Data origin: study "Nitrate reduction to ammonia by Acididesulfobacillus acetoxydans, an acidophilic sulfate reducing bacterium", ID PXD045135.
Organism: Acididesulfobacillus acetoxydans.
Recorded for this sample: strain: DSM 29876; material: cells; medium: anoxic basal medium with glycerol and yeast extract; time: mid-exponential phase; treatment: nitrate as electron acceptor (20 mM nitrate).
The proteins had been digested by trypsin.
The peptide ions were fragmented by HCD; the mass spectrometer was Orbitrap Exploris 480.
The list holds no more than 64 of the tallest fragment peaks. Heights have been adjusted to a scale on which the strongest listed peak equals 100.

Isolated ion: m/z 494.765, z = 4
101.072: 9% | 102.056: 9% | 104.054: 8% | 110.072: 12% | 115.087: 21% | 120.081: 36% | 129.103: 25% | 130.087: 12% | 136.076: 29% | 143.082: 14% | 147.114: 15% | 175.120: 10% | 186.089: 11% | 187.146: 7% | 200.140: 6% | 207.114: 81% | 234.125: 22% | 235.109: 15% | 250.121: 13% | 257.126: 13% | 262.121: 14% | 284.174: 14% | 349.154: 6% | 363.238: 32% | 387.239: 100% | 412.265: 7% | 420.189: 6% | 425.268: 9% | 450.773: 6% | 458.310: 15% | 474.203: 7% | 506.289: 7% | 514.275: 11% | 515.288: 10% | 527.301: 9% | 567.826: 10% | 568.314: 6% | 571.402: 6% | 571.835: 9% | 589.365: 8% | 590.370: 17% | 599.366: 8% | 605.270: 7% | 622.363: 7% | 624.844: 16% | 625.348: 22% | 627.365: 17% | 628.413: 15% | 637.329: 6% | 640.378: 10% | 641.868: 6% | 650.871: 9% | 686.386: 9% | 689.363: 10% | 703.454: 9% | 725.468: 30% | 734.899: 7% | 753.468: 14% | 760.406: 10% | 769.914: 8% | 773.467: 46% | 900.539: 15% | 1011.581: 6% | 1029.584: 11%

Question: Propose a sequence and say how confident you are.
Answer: AANYANAGTIEFLLDKHK
Est. probability: 0.99
Lower-ranked matches: none found

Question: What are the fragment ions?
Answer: {"E immonium": 102.056, "H immonium": 110.072, "a2": 115.087, "F immonium": 120.081, "y1-H2O": 129.103, "y1-NH3": 130.087, "Y immonium": 136.076, "b2": 143.082, "y1": 147.114, "b3": 257.126, "y2": 284.174, "internal-ANY": 349.154, "y3": 412.265, "b4": 420.189, "y7^2": 450.773, "b5-NH3": 474.203, "y8-H2O^2": 506.289, "y8^2": 515.288, "y4": 527.301, "y9^2": 571.835, "b6": 605.270, "y10^2": 622.363, "y5": 640.378, "y11-H2O^2": 641.868, "y11^2": 650.871, "y12^2": 686.386, "y13-NH3^2": 734.899, "y6": 753.468, "y14-H2O^2": 769.914, "y7": 900.539, "y8-H2O": 1011.581, "y8": 1029.584}

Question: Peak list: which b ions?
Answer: b2, b3, b4 and b6.

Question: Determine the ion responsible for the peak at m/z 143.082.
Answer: m/z 143.082 corresponds to b2, i.e. the first 2 residues (AA), charge 1+.